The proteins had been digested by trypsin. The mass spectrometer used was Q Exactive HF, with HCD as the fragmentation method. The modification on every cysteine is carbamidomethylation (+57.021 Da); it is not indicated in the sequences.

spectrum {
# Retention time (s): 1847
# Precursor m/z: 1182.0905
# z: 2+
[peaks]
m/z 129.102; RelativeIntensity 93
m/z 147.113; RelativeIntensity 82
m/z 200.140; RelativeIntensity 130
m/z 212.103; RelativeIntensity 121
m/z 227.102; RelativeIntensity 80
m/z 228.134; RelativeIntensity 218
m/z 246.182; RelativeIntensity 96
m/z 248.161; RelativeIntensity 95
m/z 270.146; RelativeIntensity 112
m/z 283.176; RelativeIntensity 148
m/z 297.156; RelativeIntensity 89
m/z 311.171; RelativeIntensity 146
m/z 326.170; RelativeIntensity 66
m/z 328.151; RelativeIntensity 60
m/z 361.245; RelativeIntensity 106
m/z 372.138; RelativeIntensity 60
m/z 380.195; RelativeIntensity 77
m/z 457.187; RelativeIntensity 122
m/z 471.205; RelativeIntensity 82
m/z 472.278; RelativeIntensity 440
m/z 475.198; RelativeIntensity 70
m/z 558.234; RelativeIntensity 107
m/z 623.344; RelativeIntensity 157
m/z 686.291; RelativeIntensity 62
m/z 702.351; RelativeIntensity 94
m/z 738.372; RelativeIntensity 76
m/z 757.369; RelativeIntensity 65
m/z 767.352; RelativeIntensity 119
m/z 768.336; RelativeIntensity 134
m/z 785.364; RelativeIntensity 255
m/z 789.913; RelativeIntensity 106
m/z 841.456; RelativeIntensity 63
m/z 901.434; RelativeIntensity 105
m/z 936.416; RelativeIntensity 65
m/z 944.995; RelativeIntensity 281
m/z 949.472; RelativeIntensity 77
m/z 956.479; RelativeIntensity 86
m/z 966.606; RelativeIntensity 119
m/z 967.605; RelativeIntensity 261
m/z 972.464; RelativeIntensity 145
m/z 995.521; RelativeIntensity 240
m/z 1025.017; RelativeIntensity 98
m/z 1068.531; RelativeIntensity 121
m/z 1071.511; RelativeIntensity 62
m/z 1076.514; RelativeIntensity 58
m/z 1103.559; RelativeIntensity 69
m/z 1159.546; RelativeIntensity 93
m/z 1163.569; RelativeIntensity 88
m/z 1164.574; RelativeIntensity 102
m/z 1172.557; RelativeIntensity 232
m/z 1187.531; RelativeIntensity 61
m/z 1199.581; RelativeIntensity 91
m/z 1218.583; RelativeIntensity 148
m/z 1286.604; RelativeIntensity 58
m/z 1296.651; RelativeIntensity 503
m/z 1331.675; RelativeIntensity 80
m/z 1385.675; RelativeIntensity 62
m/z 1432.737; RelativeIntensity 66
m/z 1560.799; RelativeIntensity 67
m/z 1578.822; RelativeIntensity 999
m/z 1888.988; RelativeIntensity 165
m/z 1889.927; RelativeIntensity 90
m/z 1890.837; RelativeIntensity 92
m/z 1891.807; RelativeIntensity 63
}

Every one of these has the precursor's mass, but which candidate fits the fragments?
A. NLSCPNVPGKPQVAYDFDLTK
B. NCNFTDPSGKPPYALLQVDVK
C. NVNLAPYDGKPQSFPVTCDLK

Select A (NLSCPNVPGKPQVAYDFDLTK).

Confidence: 99%
Assignments:
mz,ion
1578.822,y14
1296.651,y11
944.995,y17^2
785.364,b7
228.134,b2
1888.988,y17
623.344,y5
283.176,internal PGK
311.171,internal PNV
972.464,y8
768.336,b7-17
200.140,a2
457.187,b4-18
212.103,internal PN
1068.531,y19^2
767.352,b7-18
361.245,y3
789.913,y14^2
901.434,y7
1164.574,b11
1025.017,y18^2
248.161,y2
129.102,y1-18
1199.581,y10
297.156,b3-18
147.113,y1
471.205,internal CPNV
738.372,y6
475.198,b4
1560.799,y14-18
757.369,a7
686.291,b6
372.138,internal CPN